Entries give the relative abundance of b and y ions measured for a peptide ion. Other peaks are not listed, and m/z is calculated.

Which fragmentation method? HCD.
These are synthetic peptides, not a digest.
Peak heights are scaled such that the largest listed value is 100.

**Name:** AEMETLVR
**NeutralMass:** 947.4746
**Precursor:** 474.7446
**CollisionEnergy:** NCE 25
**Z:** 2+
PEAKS
(748.402, 100.0) y(6)
(201.087, 57.0) b(2)
(617.362, 41.0) y(5)
(488.319, 31.0) y(4)
(374.705, 27.0) y(6)++
(175.119, 8.0) y(1)
(274.187, 8.0) y(2)
(387.271, 8.0) y(3)
(332.127, 5.0) b(3)
(461.170, 3.0) b(4)
(877.445, 3.0) y(7)
END

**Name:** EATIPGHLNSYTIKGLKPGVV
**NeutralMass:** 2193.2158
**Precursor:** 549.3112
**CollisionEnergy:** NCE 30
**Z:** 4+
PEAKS
(594.009, 100.0) y(17)+++
(542.651, 12.0) y(15)+++
(669.429, 8.0) y(7)
(744.943, 7.0) y(14)++
(561.658, 6.0) y(16)+++
(890.509, 6.0) y(17)++
(371.229, 5.0) y(4)
(631.703, 5.0) y(18)+++
(688.401, 4.0) y(13)++
(797.524, 4.0) y(8)
(399.266, 3.0) y(8)++
(201.087, 2.0) b(2)
(841.983, 2.0) y(16)++
(118.086, 1.0) y(1)
(499.324, 1.0) y(5)
(631.379, 1.0) y(12)++
(665.386, 1.0) y(19)+++
(813.472, 1.0) y(15)++
END

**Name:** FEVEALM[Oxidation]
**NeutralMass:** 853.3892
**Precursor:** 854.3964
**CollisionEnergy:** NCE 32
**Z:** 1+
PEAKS
(166.053, 100.0) y(1)
(277.118, 93.0) b(2)
(279.137, 64.0) y(2)
(376.187, 37.0) b(3)
(505.229, 21.0) b(4)
(576.266, 19.0) b(5)
(350.174, 17.0) y(3)
(479.217, 6.0) y(4)
(578.285, 5.0) y(5)
END

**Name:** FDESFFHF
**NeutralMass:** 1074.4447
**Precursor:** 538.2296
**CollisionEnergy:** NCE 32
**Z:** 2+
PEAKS
(303.145, 100.0) y(2)
(928.384, 54.0) y(7)
(263.103, 49.0) b(2)
(813.357, 41.0) y(6)
(450.214, 30.0) y(3)
(684.314, 27.0) y(5)
(166.086, 24.0) y(1)
(597.282, 13.0) y(4)
(392.145, 6.0) b(3)
(626.246, 6.0) b(5)
(910.373, 5.0) b(7)
END

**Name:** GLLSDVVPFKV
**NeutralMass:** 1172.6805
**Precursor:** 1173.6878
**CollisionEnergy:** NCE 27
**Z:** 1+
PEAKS
(490.302, 100.0) y(4)
(585.324, 25.0) b(6)
(684.393, 23.0) b(7)
(589.371, 18.0) y(5)
(246.181, 16.0) y(2)
(1056.609, 8.0) b(10)
(393.250, 6.0) y(3)
(486.256, 6.0) b(5)
(688.439, 6.0) y(6)
(284.197, 4.0) b(3)
END

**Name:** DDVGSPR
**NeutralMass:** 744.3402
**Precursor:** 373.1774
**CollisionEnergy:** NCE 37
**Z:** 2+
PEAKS
(416.225, 100.0) y(4)
(175.119, 34.0) y(1)
(515.294, 30.0) y(5)
(231.061, 22.0) b(2)
(272.172, 16.0) y(2)
(359.204, 9.0) y(3)
END

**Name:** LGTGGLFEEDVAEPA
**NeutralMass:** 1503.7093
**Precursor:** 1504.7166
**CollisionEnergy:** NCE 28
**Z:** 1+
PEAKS
(1318.616, 100.0) b(13)
(1019.468, 99.0) b(10)
(1189.573, 61.0) b(12)
(1118.536, 55.0) b(11)
(904.441, 33.0) b(9)
(775.398, 31.0) b(8)
(499.287, 25.0) b(6)
(646.356, 19.0) b(7)
END

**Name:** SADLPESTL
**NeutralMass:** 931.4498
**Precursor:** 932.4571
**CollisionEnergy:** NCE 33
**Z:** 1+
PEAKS
(274.103, 100.0) b(3)
(546.277, 82.0) y(5)
(159.076, 14.0) b(2)
(387.187, 13.0) b(4)
(320.182, 9.0) y(3)
(233.150, 7.0) y(2)
(484.240, 5.0) b(5)
(449.224, 4.0) y(4)
(659.361, 4.0) y(6)
(132.102, 2.0) y(1)
(613.283, 2.0) b(6)
(700.315, 1.0) b(7)
END

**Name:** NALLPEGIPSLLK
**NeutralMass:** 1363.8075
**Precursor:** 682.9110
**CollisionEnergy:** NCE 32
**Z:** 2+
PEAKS
(299.171, 100.0) b(3)
(953.567, 80.0) y(9)
(557.366, 47.0) y(5)
(186.087, 25.0) b(2)
(477.287, 17.0) y(9)++
(1066.651, 12.0) y(10)
(727.471, 9.0) y(7)
(412.255, 7.0) b(4)
(856.514, 4.0) y(8)
(260.197, 2.0) y(2)
(533.829, 2.0) y(10)++
(695.372, 2.0) b(7)
(808.456, 2.0) b(8)
(1179.735, 2.0) y(11)
(147.113, 1.0) y(1)
(373.281, 1.0) y(3)
(670.450, 1.0) y(6)
END